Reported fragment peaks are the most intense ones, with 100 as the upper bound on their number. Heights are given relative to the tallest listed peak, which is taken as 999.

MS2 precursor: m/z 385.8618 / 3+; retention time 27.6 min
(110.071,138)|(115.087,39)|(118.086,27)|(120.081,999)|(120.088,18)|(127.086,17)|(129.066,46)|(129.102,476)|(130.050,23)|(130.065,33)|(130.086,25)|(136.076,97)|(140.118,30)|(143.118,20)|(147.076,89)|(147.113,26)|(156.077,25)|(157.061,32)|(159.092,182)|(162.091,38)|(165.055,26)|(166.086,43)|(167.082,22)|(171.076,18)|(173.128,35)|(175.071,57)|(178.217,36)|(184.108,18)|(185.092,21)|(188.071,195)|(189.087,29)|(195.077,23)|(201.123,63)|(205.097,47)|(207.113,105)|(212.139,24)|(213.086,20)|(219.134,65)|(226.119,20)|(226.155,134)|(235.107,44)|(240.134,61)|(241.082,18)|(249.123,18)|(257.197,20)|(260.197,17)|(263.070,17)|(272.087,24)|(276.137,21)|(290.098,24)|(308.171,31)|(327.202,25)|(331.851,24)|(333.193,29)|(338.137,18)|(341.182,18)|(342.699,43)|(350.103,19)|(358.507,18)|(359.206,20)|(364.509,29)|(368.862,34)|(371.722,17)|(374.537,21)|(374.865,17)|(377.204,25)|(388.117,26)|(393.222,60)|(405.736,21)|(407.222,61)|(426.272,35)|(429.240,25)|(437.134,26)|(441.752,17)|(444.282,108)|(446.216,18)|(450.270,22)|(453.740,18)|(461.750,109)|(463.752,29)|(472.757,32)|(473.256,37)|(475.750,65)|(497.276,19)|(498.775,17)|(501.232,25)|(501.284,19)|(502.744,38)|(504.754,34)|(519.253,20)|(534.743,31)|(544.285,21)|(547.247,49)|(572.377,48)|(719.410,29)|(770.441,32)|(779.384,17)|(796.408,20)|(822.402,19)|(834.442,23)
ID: FSSDM[+15.9949]KPKTV [99%]
Molecular formula: C50H82N12O17S | Mass error: -0.5 ppm | Matched intensity: 35% | Bond coverage: 8 of 9 | Protein: Liver carboxylesterase 1 (CES1, P23141) | Residues: 455-464 | Taxon: Homo sapiens
Explained peaks:
118.09  y(1)
219.13  y(2)
444.28  y(4)
572.38  y(5)
719.41  y(6)
834.44  y(7)
504.75  y(9)^2+
235.11  b(2)
201.12  y(2)-H2O
426.27  y(4)-H2O
770.44  y(7)-CH4SO
472.76  y(9)-CH4SO^2+
207.11  a(2)
272.09  internal-SSD-H2O
290.10  internal-SSD
327.20  internal-PKT
350.10  internal-SDM[+15.9949]
437.13  internal-SSDM[+15.9949]
501.28  internal-M[+15.9949]KPK
120.08  F immonium
473.26  y(9)-CH4SO^2+ isotope

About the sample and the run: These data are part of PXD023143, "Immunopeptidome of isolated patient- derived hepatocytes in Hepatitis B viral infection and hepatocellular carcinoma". The sample under study is from Homo sapiens. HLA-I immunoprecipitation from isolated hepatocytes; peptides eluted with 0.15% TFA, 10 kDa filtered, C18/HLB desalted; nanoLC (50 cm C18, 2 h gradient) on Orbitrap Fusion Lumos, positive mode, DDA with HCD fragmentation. Experimental condition: extract: HLA-I bound peptides (immunoprecipitation). Peptides analyzed as is, no protease digest. The fragmentation method was HCD, and the measurements were made on Orbitrap Fusion Lumos.